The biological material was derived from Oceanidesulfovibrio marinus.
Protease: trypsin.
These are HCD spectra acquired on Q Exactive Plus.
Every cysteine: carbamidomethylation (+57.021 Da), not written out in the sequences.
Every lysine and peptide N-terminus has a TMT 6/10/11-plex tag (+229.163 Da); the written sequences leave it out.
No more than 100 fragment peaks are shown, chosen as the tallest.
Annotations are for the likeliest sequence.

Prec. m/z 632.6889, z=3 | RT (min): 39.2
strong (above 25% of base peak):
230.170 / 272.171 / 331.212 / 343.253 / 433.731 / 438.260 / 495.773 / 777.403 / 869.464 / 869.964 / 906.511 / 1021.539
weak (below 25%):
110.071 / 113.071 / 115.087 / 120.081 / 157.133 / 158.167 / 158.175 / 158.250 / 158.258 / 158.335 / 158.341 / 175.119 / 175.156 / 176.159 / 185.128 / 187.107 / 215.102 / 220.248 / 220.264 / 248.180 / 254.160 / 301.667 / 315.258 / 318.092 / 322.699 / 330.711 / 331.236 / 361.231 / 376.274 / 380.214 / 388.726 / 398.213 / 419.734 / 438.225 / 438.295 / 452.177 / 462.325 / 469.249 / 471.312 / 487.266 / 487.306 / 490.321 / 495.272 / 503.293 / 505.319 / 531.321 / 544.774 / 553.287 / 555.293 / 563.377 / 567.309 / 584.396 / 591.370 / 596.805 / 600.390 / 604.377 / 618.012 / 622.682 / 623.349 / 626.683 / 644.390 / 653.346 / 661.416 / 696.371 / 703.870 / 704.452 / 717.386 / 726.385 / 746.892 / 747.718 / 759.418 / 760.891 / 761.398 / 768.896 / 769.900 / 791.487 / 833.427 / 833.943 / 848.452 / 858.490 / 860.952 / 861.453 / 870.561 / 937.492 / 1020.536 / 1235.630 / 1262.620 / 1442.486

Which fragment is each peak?
y1 +K 376.274; y2 +E 505.319; y3 +R 661.416; y3^2 331.212; y4^2 +D 388.726; y5^2 +V 438.260; y6^2 +D 495.773; y7^2 +D 553.287; y8^2 +S 596.805; y9^2 +L 653.346; y10^2 +T 703.870; y11^2 +F 777.403; b1 +I 343.253; b2 +F 490.321; b3 +T 591.370; b4 +L 704.452; b5 +S 791.487; b6 +D 906.511; b7 +D 1021.539; b9 +VD 1235.630; b10^2 +R 696.371; b11^2 +E 760.891; y2-18 487.306; y3-17 644.390; y3-17^2 322.699; y4-17 759.418; y4-17^2 380.214; y5-17 858.490; y7-17^2 544.774; y11-17^2 768.896; a1 315.258; a2 462.325; a3 563.377; parent-18^3 626.683; internal-DV-28 187.107; internal-DV 215.102; internal-SDD 318.092; imm. F 120.081; intact tag 230.170; b11^2 13C 761.398

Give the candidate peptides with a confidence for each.
IFTLSDDVDREK
Reliability: 99%

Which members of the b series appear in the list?
b1, b2, b3, b4, b5, b6, b7, b9, b10 and b11.

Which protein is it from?
Hsp20/alpha crystallin family protein (DQK91_13535, A0A6P1ZF78), residues 87 to 98.

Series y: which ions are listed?
y1, y2, y3, y4, y5, y6, y7, y8, y9, y10 and y11.

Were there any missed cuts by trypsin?
missed=1; after R10.